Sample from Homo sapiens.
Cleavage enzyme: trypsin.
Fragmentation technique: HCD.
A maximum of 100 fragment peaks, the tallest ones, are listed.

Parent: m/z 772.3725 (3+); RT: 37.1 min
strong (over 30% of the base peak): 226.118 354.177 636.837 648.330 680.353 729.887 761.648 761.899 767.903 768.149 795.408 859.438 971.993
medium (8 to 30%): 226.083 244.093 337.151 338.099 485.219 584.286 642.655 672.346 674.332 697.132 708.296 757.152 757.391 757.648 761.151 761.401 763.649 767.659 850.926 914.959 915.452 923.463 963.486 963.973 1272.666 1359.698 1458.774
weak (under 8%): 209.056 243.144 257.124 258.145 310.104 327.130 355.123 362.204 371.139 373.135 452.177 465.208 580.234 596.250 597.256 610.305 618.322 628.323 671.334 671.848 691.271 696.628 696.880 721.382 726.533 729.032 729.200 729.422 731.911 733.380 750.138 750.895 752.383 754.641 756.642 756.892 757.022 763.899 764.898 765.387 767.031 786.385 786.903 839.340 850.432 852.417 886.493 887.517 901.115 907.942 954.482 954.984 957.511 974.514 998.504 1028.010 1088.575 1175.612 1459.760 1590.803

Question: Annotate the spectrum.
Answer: {"y3 +SQK": 362.204, "y6 +AGQ": 618.322, "y10": 1088.575, "y11 +S": 1175.612, "y12 +P": 1272.666, "y12²⁺": 636.837, "y13 +S": 1359.698, "y13²⁺": 680.353, "y14 +V": 1458.774, "y14²⁺": 729.887, "y15²⁺ +M": 795.408, "y16²⁺ +Q": 859.438, "y17²⁺ +Q": 923.463, "y18²⁺ +P": 971.993, "y18³⁺": 648.330, "b2 +EN": 244.093, "b3 +E": 373.135, "y2-NH3": 258.145, "y7-NH3": 757.391, "y9-NH3": 957.511, "y12-NH3²⁺": 628.323, "y16-H2O²⁺": 850.432, "y16-NH3²⁺": 850.926, "y17-NH3²⁺": 914.959, "y18-NH3²⁺": 963.486, "y19-NH3²⁺": 1028.010, "b2-H2O": 226.083, "b3-H2O": 355.123, "b4-H2O": 452.177, "b5-H2O": 580.234, "b6-H2O": 708.296, "b7-H2O": 839.340, "internal PQ": 226.118, "internal QQ": 257.124, "internal PQQ": 354.177, "internal PQQM": 485.219, "internal PQQMV": 584.286, "y17-NH3²⁺ M+1": 915.452}

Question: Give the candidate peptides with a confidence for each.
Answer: ENEPQQMVSPSNSLRAGQSQK
Confidence in the match: 99%